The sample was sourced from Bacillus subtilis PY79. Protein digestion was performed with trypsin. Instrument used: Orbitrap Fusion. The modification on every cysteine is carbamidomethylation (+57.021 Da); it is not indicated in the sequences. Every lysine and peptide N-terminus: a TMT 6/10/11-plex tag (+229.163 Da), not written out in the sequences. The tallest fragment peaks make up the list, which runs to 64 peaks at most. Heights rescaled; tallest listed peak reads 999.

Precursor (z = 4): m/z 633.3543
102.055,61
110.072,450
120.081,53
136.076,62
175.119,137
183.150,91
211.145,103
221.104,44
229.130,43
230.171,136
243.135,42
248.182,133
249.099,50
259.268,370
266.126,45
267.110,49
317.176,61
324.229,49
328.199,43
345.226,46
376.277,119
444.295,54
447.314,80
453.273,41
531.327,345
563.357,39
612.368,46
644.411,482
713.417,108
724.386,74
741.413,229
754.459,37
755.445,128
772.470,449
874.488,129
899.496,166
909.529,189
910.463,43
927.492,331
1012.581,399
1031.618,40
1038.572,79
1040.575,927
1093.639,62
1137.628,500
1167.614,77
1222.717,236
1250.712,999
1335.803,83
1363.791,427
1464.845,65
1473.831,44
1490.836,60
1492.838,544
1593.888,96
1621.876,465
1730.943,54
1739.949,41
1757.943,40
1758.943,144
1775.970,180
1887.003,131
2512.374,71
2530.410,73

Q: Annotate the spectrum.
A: 175.119 y1 +R, 345.226 y3 +VA, 444.295 y4 +V, 531.327 y5 +S, 644.411 y6 +I, 772.470 y7 +Q, 909.529 y8 +H, 1038.572 y9 +E, 1167.614 y10 +E, 1490.836 y13 +PLL, 612.368 b3 +RPE, 741.413 b4 +E, 927.492 b5 +W, 1040.575 b6 +L, 1137.628 b7 +P, 1250.712 b8 +L, 1363.791 b9 +L, 1492.838 b10 +E, 1621.876 b11 +E, 1758.943 b12 +H, 1887.003 b13 +Q, 229.130 y2-NH3, 328.199 y3-NH3, 754.459 y7-H2O, 755.445 y7-NH3, 724.386 b4-NH3, 910.463 b5-NH3, 713.417 a4, 899.496 a5, 1012.581 a6, 1222.717 a8, 1335.803 a9, 1464.845 a10, 1593.888 a11, 1730.943 a12, 2530.410 precursor, 183.150 int LP-CO, 211.145 int LP, 243.135 int LE, 249.099 int EH-H2O, 266.126 int HQ, 267.110 int EH, 324.229 int LPL, 453.273 int PLLE, 102.055 Imm-E, 110.072 Imm-H, 230.171 tag ion

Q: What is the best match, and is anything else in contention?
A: RPEEWLPLLEEHQISVVAR
Confidence: 99%
Lower-ranked matches: none found

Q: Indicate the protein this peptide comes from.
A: Uncharacterized oxidoreductase YqkF (yqkF, P54569), residues 178 to 196.